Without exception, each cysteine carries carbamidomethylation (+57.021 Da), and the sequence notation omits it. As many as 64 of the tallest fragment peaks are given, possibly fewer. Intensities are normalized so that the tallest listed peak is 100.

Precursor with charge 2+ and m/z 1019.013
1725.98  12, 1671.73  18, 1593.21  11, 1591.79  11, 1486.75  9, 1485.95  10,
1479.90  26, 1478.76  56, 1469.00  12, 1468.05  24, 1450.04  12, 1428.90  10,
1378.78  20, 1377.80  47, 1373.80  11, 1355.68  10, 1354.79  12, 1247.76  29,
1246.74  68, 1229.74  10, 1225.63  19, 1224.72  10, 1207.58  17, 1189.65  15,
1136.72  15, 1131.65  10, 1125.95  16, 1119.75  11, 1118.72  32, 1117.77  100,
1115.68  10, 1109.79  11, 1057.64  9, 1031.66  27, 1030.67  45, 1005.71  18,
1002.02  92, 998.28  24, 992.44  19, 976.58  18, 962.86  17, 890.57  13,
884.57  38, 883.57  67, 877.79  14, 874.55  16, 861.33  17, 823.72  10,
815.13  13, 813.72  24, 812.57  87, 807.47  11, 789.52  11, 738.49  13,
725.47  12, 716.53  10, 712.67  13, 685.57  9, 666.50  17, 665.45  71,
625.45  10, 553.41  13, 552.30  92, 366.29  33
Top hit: LSASSLTMESFAFLWAGGR[Label:13C(6)] (prob. 99%)
Elemental formula: C86[13C]6H139N23O27S
Theoretical neutral mass: 2036.0133 Da
Intensity explained: 61%
Cleavages seen: 11 of 18
Protein's organism: Homo sapiens
Observed mass: 2036.011 Da
Stretches of unproven order: L1-S5, A16-R19
Marked peaks:
  366.29 y4
  552.30 y5
  553.41 y5 isotope
  665.45 y6
  666.50 y6 isotope
  812.57 y7
  813.72 y7 isotope
  883.57 y8
  884.57 y8 isotope
  1030.67 y9
  1031.66 y9 isotope
  1117.77 y10
  1118.72 y10 isotope
  1207.58 b12-H2O
  1225.63 b12
  1246.74 y11
  1247.76 y11 isotope
  1354.79 b13-H2O
  1355.68 b13-H2O isotope
  1377.80 y12
  1378.78 y12 isotope
  1478.76 y13
  1479.90 y13 isotope
  1591.79 y14

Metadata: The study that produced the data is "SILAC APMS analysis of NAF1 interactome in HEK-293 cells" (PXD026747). Derived from Homo sapiens. The proteins had been digested by trypsin. What were the spectra measured on? LTQ Orbitrap Elite. Fragment tolerance: 0.5 m/z.